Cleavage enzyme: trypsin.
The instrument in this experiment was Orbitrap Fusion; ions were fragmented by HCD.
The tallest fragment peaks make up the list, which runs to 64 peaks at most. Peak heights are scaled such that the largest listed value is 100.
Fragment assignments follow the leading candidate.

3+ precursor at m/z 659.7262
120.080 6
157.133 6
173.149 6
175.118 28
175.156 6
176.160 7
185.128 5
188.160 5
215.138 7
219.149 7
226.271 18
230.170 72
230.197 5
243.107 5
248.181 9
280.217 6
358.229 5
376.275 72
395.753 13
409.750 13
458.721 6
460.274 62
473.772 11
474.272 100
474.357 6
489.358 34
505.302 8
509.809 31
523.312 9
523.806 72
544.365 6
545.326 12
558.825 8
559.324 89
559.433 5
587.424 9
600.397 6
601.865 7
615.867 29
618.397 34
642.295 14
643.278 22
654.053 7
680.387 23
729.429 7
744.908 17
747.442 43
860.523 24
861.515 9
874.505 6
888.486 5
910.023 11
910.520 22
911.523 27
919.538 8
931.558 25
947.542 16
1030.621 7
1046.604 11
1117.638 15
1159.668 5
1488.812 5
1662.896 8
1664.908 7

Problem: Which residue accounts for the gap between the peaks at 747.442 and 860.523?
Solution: The separation is 113.081, consistent with leucine or isoleucine (L/I) at residue mass 113.084.

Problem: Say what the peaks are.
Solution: 157.133 [internal AL-CO], 185.128 [internal AL], 230.170 [tag ion], 376.275 [y1], 409.750 [b3²⁺], 474.272 [b4²⁺], 489.358 [y2], 523.806 [b5²⁺], 559.324 [b6²⁺], 559.433 [a1], 587.424 [b1], 615.867 [b7²⁺], 618.397 [y3], 654.053 [prec-NH3³⁺], 680.387 [b8²⁺], 729.429 [y4-H2O], 744.908 [b9²⁺], 747.442 [y4], 860.523 [y5], 919.538 [a4], 931.558 [y6], 947.542 [b4], 1030.621 [y7], 1046.604 [b5], 1117.638 [b6], 1159.668 [y8], 1488.812 [b9]

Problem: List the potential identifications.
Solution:
1) [TMT6plex]-K[TMT6plex]AC[Carbamidomethyl]EVALEEIK[TMT6plex]: 0.99

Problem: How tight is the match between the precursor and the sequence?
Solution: Using the theoretical m/z of 659.7268, one obtains an error of -0.9 ppm.